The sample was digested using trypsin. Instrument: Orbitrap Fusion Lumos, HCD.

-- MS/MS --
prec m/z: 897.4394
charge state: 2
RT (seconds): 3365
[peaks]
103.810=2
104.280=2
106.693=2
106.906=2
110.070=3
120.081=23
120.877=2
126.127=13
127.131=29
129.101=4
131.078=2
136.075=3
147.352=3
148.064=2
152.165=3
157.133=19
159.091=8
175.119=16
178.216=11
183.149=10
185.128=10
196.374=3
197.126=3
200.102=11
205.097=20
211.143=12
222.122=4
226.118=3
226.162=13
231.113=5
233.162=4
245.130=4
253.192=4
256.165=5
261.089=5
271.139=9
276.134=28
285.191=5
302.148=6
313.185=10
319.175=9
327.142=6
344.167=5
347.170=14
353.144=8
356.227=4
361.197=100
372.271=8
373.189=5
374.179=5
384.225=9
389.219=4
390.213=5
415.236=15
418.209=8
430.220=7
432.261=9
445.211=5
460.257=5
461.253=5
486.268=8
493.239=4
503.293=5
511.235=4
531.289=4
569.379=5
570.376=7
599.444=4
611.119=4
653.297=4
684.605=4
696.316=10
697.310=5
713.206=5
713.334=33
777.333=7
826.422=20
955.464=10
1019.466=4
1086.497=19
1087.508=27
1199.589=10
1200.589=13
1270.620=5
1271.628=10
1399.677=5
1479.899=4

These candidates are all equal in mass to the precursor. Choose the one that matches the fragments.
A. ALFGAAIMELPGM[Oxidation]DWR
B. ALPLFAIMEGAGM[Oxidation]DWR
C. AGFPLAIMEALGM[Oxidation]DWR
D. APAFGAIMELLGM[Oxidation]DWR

A; ALFGAAIMELPGM[Oxidation]DWR. Matched b and y fragment ions: 8 for A, 3 for B, 5 for C and 2 for D.

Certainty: highly likely
Peaks accounted for:
361.197  y2
713.334  y6-CH4SO
276.134  int FGA
120.081  imm F
826.422  y7-CH4SO
157.133  a2
1086.497  y9-CH4SO
175.119  y1
347.170  int FGAA
1200.589  y10-CH4SO isotope
200.102  int GAA
955.464  y8-CH4SO
313.185  int GAAI
185.128  b2
1199.589  y10-CH4SO
432.261  a5
159.091  imm W
777.333  y6
460.257  b5
256.165  int AAI
503.293  a6
445.211  int AIME
1270.620  y11-CH4SO
344.167  y2-NH3
531.289  b6
1019.466  y8
389.219  b4